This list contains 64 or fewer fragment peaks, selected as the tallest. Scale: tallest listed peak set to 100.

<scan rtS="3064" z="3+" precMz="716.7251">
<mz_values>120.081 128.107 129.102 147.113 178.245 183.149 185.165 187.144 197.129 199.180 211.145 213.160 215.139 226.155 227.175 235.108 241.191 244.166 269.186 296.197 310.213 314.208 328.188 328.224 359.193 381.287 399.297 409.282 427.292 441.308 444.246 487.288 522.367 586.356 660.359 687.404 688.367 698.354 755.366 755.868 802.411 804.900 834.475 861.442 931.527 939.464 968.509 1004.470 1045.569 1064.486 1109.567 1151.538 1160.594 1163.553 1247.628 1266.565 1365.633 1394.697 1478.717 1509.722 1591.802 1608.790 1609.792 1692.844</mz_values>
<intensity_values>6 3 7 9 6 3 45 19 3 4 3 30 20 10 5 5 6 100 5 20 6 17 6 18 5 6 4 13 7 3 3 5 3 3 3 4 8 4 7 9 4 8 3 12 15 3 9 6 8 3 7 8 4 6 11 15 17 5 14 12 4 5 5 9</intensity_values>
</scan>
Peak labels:
147.113	y1 +K
244.166	y2 +P
359.193	y3 +D
487.288	y4 +K
586.356	y5 +V
687.404	y6 +T
834.475	y7 +F
931.527	y8 +P
1045.569	y9 +N
1160.594	y10 +D
1247.628	y11 +S
1394.697	y12 +F
1509.722	y13 +D
755.366	y13(2+)
1608.790	y14 +V
804.900	y14(2+)
861.442	y15(2+) +L
968.509	y17(2+) +TI
213.160	b2 +VL
314.208	b3 +T
427.292	b4 +I
129.102	y1-H2O
226.155	y2-H2O
296.197	b3-H2O
409.282	b4-H2O
522.367	b5-H2O
185.165	a2
399.297	a4
187.144	internal LT-CO
197.129	internal LT-H2O
199.180	internal IL-CO
215.139	internal LT
227.175	internal IL
235.108	internal FS
310.213	internal LTI-H2O
328.188	internal LVD
328.224	internal LTI
441.308	internal LTIL
444.246	internal TVKD
688.367	internal PFTVKD
120.081	imm(F)
755.868	y13(2+) isotope
1609.792	y14 isotope
Candidates:
1. VLTILVDFSDNPFTVKDPK [0.99]
Formula: C100H158N22O30
Monoisotopic mass: 2147.1514 Da
Share of listed intensity explained: 79%
Backbone bonds with an ion: 17 of 18
Order not shown by the fragments: V1-L2

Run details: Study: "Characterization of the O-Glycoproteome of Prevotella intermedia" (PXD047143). Organism: Prevotella intermedia ATCC 25611 = DSM 20706. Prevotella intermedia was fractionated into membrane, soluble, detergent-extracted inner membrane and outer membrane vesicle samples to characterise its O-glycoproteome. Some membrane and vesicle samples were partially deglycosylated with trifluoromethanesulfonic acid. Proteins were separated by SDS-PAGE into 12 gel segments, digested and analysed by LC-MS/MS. The protease used was trypsin. The data come from Orbitrap Fusion Lumos.